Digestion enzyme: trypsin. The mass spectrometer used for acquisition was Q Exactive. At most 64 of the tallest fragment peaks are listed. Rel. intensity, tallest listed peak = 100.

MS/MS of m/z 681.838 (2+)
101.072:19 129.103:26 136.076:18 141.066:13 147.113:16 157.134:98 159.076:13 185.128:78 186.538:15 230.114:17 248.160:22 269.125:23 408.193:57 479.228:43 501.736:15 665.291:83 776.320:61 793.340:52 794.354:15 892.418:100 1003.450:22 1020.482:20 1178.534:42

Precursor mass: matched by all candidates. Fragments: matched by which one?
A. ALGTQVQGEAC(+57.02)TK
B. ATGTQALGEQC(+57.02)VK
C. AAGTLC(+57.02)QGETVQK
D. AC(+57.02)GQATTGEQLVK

Which one? A, ALGTQVQGEAC(+57.02)TK. Match counts for b and y ions: 10 for A, 2 for B, 1 for C and 1 for D.

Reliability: very strong
Marked peaks:
101.072 imm(Q)
129.103 y1-H2O
141.066 int GT-H2O
147.113 y1
157.134 a2
159.076 int GT
185.128 b2
230.114 int TQ
248.160 y2
408.193 y3
479.228 y4
501.736 y9-H2O^2
665.291 y6
776.320 y7-NH3
793.340 y7
892.418 y8
1003.450 y9-NH3
1020.482 y9
1178.534 y11